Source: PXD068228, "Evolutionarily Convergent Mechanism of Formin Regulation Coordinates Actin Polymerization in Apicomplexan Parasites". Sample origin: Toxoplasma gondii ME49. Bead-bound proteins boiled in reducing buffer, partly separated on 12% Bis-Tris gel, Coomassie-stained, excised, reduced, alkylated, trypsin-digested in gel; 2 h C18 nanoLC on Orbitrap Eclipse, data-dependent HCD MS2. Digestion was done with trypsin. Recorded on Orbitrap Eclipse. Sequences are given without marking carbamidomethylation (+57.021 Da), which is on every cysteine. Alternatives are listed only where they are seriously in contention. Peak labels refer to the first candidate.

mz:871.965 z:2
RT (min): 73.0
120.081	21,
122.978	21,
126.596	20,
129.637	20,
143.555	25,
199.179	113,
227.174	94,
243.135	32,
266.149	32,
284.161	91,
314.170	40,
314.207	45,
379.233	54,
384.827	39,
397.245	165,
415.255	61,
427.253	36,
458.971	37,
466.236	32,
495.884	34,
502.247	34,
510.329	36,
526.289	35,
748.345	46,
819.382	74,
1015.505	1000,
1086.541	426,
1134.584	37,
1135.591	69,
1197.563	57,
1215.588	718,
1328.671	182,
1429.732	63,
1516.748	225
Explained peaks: 748.345 -> y6; 819.382 -> y7; 1015.505 -> y9; 1086.541 -> y10; 1215.588 -> y11; 1328.671 -> y12; 1516.748 -> y14; 227.174 -> b2; 314.207 -> b3; 415.255 -> b4; 1197.563 -> y11-H2O; 397.245 -> b4-H2O; 510.329 -> b5-H2O; 199.179 -> a2; 243.135 -> internal-IE; 314.170 -> internal-IEA
Ranked matches:
1. ILSTIEAPVASVEEER (99%)
Mods: none
Matched intensity: 83%
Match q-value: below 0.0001
Protein match: Embryo sac development arrest EDA7, putative (TGME49_295320, S8GKW1)
Location: 382-397
Stretches of unproven order: P8-V9, S11-R16